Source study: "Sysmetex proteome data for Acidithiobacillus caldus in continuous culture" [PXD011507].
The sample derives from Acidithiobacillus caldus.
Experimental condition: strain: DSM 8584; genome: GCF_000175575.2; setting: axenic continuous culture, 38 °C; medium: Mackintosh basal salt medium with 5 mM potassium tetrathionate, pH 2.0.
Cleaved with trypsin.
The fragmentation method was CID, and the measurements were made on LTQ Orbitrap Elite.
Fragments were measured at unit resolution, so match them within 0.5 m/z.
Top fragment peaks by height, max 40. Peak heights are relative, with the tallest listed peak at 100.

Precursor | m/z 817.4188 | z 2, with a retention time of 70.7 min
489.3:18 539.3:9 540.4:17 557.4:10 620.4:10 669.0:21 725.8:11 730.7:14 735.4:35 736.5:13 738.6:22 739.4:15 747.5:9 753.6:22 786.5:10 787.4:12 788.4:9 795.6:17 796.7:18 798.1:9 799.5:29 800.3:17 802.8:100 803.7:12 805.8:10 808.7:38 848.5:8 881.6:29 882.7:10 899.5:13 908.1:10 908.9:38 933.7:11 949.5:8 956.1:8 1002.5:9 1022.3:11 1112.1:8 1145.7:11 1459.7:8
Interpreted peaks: y4 (489.3), y5 +M (620.4), y6 +D (735.4), y7 +I (848.5), y8 +T (949.5), b5 (557.4), b7 +QT (786.5), b8 +I (899.5), b10 +DM (1145.7), b13 +SNI (1459.7), b5-H2O (539.3), b8-H2O (881.6), precursor-H2O++ (808.7), y6 iso1 (736.5), b8-H2O iso1 (882.7)
Candidates, best first: {"(carb)-IASELQTIDMSNIR": 0.85, "another sequence or form": 0.15}
Mods: carbamylation on the N-terminus; Error: +5.5 ppm; Share of listed intensity explained: 33%; Cleavages seen: 7 of 13; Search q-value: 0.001; Observed mass: 1632.823 Da